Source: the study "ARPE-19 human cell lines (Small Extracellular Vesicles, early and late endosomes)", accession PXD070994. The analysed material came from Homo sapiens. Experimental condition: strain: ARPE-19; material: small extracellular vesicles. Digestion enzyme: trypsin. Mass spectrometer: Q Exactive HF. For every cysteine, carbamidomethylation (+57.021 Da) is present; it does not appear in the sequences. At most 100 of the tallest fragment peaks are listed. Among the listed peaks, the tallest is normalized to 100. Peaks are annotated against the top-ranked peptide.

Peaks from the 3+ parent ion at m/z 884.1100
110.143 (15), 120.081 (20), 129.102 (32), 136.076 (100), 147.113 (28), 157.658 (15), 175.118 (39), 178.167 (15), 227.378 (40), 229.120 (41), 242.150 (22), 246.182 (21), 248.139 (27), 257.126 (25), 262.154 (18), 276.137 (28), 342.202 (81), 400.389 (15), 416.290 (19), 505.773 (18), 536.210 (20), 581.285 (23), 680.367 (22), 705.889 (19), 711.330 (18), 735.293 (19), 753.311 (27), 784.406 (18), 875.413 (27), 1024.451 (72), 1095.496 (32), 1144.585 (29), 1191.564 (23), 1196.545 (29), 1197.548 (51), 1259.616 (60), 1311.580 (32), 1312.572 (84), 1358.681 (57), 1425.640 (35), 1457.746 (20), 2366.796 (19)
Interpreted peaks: 147.113 (y1 +K) | 246.182 (y2 +V) | 416.290 (y4 +AV) | 1144.585 (y11) | 1259.616 (y12 +D) | 1358.681 (y13 +V) | 1457.746 (y14 +V) | 276.137 (b2 +QF) | 753.311 (b6) | 129.102 (y1-H2O) | 536.210 (b4-H2O) | 248.139 (a2) | 120.081 (F immonium) | 136.076 (Y immonium)
Likeliest peptide: QFYDQALQQAVVDDDANNAKAVVK [probable]
Mods: none
Precursor error: +1.8 ppm
Intensity explained: 36%
Cleavages seen: 9 of 23
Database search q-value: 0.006
Protein's organism: Homo sapiens
Stretches of unproven order: Q1-F2, Y3-A6, L7-A10, D14-K20, A21-V22